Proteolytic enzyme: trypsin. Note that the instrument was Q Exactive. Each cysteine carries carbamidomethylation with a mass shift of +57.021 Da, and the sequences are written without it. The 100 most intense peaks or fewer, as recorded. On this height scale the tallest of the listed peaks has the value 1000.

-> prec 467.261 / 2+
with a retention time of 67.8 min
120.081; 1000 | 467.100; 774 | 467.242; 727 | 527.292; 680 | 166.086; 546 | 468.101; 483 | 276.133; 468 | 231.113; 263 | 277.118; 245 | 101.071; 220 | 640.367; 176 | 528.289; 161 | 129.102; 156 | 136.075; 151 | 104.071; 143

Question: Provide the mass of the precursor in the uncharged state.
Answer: Take the m/z, subtract 1.00728, multiply what remains by 2, and you get 932.507 Da.

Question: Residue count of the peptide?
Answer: The peptide has 7 residues.

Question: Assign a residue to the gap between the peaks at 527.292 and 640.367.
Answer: With a residue mass of 113.084, leucine or isoleucine (L/I) matches the gap of 113.075.

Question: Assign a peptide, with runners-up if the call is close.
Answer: K(+114.04)GQVIQF
P(correct): 98%

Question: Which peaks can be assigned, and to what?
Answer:
101.071	imm. Q
120.081	imm. F
166.086	y1
276.133	y2-H2O
277.118	y2-NH3
527.292	b4
640.367	b5

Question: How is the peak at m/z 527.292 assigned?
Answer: m/z 527.292 = b4; the first 4 residues (KGQV), charge 1+.

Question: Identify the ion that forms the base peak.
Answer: You are looking at imm. F at m/z 120.081, which corresponds to the immonium ion of phenylalanine.

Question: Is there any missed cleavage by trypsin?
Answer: None were missed.

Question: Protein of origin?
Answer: Large ribosomal subunit protein eL42 (RPL36A, P83881), residues 100 to 106; it is shared, with other genes numbering 1.